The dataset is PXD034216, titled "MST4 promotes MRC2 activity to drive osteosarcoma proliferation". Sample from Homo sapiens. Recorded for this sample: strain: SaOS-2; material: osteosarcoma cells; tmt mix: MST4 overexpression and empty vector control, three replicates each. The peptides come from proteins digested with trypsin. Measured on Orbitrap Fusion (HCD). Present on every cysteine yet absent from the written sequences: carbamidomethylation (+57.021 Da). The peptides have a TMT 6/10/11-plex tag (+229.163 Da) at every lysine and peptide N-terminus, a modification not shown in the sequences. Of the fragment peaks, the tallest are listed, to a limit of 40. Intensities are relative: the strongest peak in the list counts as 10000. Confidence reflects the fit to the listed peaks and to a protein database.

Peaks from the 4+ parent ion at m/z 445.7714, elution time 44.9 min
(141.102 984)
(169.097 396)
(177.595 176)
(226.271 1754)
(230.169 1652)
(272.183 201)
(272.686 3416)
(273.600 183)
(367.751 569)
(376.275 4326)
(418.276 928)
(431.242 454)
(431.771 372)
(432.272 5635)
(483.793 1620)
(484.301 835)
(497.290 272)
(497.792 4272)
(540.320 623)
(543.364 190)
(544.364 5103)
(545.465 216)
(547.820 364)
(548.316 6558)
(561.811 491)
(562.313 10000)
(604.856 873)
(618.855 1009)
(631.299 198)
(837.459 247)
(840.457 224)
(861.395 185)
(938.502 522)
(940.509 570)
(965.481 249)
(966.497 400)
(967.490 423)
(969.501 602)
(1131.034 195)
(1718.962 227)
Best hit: FKEMELPAK 0.99
PTMs: only the fixed ones | Formula: C74[13C]12H141N14[15N]3O20S | Cleavages seen: 6 of 8 | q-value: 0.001 | Protein: Plectin (PLEC, Q15149) | Residues: 461-469 | Organism: Homo sapiens | Residues whose order the peaks leave open: F1-K2, P7-A8
Fragment assignments:
(141.102 984) <internal PA-CO>
(169.097 396) <internal PA>
(177.595 176) <?>
(226.271 1754) <?>
(230.169 1652) <cleaved tag>
(272.183 201) <?>
(272.686 3416) <y3²⁺>
(273.600 183) <?>
(367.751 569) <b2²⁺>
(376.275 4326) <y1>
(418.276 928) <?>
(431.242 454) <?>
(431.771 372) <?>
(432.272 5635) <b3²⁺>
(483.793 1620) <?>
(484.301 835) <?>
(497.290 272) <?>
(497.792 4272) <b4²⁺>
(540.320 623) <?>
(543.364 190) <?>
(544.364 5103) <y3>
(545.465 216) <?>
(547.820 364) <?>
(548.316 6558) <?>
(561.811 491) <?>
(562.313 10000) <b5²⁺>
(604.856 873) <?>
(618.855 1009) <b6²⁺>
(631.299 198) <?>
(837.459 247) <?>
(840.457 224) <?>
(861.395 185) <?>
(938.502 522) <?>
(940.509 570) <?>
(965.481 249) <?>
(966.497 400) <?>
(967.490 423) <?>
(969.501 602) <?>
(1131.034 195) <?>
(1718.962 227) <?>